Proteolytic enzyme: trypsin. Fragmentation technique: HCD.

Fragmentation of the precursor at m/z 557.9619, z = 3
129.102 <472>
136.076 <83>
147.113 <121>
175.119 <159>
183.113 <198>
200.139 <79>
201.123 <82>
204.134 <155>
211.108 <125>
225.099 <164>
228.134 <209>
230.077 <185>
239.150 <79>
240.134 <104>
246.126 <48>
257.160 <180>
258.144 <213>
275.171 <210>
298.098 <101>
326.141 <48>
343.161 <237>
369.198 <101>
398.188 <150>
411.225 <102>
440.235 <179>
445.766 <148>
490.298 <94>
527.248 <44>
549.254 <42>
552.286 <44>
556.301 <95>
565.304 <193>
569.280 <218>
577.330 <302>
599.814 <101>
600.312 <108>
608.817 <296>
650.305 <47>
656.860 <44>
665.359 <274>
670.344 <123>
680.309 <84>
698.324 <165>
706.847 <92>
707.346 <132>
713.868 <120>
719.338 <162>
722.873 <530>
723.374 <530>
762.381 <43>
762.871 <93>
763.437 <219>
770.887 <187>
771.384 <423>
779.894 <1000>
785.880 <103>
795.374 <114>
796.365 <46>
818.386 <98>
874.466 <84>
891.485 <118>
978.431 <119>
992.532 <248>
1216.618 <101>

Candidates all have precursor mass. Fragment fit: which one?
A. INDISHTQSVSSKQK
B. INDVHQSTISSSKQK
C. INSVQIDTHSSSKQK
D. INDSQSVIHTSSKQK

A

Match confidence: 99%
Fragment matches: 147.113 [y1]; 275.171 [y2]; 490.298 [y4]; 577.330 [y5]; 763.437 [y7]; 891.485 [y8]; 992.532 [y9]; 565.304 [y10^2+]; 1216.618 [y11]; 608.817 [y11^2+]; 665.359 [y12^2+]; 722.873 [y13^2+]; 779.894 [y14^2+]; 228.134 [b2]; 343.161 [b3]; 129.102 [y1-18]; 257.160 [y2-18]; 258.144 [y2-17]; 874.466 [y8-17]; 556.301 [y10-18^2+]; 599.814 [y11-18^2+]; 713.868 [y13-18^2+]; 770.887 [y14-18^2+]; 771.384 [y14-17^2+]; 211.108 [b2-17]; 200.139 [a2]; 552.286 [precursor-17^3+]; 183.113 [int(IS-18)]; 201.123 [int(IS)]; 225.099 [int(SH)]; 230.077 [int(ND)]; 600.312 [y11-18^2+ isotope]; 723.374 [y13^2+ isotope]